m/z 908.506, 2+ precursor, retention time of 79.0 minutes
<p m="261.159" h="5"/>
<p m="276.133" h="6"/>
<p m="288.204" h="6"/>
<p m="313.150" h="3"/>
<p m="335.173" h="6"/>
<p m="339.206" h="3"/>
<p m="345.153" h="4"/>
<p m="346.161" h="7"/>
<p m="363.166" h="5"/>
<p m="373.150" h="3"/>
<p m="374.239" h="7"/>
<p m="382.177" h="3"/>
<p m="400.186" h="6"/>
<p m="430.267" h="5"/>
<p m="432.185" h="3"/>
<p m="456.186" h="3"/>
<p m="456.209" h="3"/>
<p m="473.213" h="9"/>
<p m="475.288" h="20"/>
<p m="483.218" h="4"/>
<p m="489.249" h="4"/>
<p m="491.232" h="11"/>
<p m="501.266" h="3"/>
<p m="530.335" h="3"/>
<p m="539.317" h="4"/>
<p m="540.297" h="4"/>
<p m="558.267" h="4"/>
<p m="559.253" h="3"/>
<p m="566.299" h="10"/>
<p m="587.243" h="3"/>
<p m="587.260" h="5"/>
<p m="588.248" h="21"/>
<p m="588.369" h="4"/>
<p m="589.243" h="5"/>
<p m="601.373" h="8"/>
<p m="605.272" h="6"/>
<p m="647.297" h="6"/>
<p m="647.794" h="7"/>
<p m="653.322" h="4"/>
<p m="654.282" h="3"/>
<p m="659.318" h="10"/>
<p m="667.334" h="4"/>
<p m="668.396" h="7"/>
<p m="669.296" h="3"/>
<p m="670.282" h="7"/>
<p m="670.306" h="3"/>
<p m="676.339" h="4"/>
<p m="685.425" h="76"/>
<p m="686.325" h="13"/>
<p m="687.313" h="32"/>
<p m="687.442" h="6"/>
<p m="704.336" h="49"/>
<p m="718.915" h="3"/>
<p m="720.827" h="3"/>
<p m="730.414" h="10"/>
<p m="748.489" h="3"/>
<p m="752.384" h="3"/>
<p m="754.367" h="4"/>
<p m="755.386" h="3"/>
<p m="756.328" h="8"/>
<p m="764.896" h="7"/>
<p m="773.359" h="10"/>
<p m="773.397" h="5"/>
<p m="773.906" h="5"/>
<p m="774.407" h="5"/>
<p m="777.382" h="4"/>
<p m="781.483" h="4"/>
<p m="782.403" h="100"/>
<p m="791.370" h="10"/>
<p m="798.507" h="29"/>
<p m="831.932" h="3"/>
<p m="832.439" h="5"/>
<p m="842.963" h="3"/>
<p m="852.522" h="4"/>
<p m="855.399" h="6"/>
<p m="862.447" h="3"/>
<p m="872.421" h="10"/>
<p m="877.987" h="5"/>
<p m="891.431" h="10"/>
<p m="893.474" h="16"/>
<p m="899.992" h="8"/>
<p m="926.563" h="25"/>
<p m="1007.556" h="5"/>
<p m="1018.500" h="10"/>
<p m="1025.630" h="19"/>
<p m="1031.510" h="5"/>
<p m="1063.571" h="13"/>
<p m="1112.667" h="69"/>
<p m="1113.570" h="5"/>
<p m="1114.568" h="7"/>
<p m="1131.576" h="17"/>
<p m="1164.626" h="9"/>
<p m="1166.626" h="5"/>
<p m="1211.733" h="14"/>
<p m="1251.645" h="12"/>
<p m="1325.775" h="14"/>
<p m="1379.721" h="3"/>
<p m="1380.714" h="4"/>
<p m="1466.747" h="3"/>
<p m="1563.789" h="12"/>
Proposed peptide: GGTFQNVSVQLPITLNK (99%)
Chemical formula: C81H134N22O25
Calculated monoisotopic mass: 1814.9890 Da
Matched intensity: 56%
Backbone bonds with an ion: 12 of 16
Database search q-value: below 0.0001
Organism: Homo sapiens
Observed mass: 1814.997 Da
Explained peaks:
261.159,y2
276.133,FQ internal
335.173,a4
345.153,b4-18
363.166,b4
374.239,y3
473.213,b5-18
475.288,y4
489.249,FQNV internal
491.232,b5
539.317,PITLN internal
587.260,b6-18
588.248,b6-17
588.369,y5
605.272,b6
668.396,y6-17
676.339,a7
685.425,y6
686.325,b7-18
687.313,b7-17
704.336,b7
718.915,y13-17^2
773.359,b8-18
781.483,y7-17
791.370,b8
798.507,y7
842.963,y15-17^2
872.421,b9-18
899.992,precursor-17^2
926.563,y8
1018.500,b10
1025.630,y9
1112.667,y10
1113.570,b11-18
1114.568,b11-17
1131.576,b11
1211.733,y11
1325.775,y12

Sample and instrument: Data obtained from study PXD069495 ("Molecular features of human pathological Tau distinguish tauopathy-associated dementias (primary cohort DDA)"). This one is from Homo sapiens. Sample details: material: cerebral cortex; clinical group: chronic traumatic encephalopathy; extract: sarkosyl-insoluble fraction. Digestion of the proteins employed trypsin. Note that the instrument was timsTOF Pro.